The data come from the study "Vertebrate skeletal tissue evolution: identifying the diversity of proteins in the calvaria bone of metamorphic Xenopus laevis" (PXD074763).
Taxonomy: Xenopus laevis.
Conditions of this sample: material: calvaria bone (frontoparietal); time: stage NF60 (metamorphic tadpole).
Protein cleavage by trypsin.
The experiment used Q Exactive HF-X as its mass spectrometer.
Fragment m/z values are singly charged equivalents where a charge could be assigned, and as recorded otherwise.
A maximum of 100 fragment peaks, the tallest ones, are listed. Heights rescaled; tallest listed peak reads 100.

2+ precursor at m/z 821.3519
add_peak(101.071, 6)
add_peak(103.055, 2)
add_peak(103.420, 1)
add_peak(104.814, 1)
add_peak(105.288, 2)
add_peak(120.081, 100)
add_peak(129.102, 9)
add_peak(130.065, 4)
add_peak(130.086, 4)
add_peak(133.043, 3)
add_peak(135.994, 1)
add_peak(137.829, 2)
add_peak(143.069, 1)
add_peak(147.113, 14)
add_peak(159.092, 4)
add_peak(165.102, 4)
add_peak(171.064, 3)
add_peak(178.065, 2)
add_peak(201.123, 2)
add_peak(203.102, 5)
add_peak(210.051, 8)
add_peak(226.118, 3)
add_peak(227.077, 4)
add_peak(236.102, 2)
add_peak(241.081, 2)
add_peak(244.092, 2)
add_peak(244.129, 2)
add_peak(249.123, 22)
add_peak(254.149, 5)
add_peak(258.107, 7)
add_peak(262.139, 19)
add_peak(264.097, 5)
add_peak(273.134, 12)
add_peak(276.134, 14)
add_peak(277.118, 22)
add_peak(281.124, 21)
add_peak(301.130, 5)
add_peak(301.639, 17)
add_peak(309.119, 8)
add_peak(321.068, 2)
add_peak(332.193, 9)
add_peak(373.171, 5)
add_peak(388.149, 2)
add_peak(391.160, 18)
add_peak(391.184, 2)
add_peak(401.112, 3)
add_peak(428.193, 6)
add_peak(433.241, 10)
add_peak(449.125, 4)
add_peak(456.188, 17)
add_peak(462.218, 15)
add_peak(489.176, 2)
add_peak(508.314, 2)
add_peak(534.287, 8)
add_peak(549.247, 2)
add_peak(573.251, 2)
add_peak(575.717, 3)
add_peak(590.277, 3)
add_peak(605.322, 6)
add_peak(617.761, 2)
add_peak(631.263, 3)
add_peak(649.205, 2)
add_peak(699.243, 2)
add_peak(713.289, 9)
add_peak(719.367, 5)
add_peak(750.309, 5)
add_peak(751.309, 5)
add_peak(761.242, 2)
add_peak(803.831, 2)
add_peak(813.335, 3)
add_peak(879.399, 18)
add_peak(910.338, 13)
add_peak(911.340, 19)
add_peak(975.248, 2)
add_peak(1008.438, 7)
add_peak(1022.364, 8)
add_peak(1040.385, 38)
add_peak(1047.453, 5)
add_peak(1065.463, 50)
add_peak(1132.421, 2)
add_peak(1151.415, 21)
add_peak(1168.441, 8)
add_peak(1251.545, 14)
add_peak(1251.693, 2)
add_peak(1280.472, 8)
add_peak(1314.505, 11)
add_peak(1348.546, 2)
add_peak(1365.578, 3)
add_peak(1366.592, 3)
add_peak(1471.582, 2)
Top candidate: FENWGEC(+57.02)NATTGQK (0.99)
Mods: carbamidomethylation on C7
Molecular formula: C69H100N20O25S
Calculated monoisotopic mass: 1640.6889 Da
Error: +0.2 ppm
Matched intensity: 49%
Bonds covered: 11 of 13
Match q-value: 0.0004
Observed mass: 1640.689 Da
Order not fixed by the main ion series: F1-E2, G12-Q13
Assignments: 147.11 (y1+), 332.19 (y3+), 433.24 (y4+), 534.29 (y5+), 605.32 (y6+), 719.37 (y7+), 879.40 (y8+), 1008.44 (y9+), 1065.46 (y10+), 1251.55 (y11+), 1365.58 (y12+), 277.12 (b2+), 391.16 (b3+), 129.10 (y1-H2O+), 130.09 (y1-NH3+), 1047.45 (y10-H2O+), 617.76 (y11-NH3++), 249.12 (a2+), 203.10 (TT internal), 244.09 (EN internal), 273.13 (NW-CO internal), 301.13 (NW internal), 101.07 (immonium Q), 120.08 (immonium F), 133.04 (immonium C(cam)), 159.09 (immonium W), 1366.59 (y12+ M+1)